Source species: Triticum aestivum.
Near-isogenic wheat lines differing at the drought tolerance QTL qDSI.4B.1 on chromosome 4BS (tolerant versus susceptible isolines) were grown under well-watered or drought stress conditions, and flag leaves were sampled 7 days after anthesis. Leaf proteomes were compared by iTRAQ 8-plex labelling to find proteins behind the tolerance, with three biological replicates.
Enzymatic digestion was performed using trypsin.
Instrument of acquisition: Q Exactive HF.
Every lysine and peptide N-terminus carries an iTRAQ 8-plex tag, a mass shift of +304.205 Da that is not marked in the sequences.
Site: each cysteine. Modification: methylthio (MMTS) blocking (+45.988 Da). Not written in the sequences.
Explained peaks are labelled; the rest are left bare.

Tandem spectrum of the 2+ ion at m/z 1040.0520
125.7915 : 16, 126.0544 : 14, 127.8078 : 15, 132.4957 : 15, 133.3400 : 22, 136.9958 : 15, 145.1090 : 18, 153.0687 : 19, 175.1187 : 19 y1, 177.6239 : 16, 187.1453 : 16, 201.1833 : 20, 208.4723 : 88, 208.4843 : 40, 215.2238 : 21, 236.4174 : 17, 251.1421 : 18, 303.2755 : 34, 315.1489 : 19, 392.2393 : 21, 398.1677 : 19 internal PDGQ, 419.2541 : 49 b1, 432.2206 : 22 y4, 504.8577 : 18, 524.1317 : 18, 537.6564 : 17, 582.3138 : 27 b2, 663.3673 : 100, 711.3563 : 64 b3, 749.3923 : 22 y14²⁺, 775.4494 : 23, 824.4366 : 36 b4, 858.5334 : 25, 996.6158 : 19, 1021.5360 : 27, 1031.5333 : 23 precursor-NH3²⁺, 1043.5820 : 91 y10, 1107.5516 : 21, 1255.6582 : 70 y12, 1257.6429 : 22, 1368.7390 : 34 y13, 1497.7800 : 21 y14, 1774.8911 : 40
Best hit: NYELPDGQVITIGAER
Confidence: 0.90
Modifications: only the fixed ones
Molecular formula: C84[13C]7H147N24[15N]O30
Calculated mass: 2078.0951 Da
Share of listed intensity explained: 39%
Bonds covered: 7 of 15
Order taken from the database: P5-D6, G7-I12, G13-E15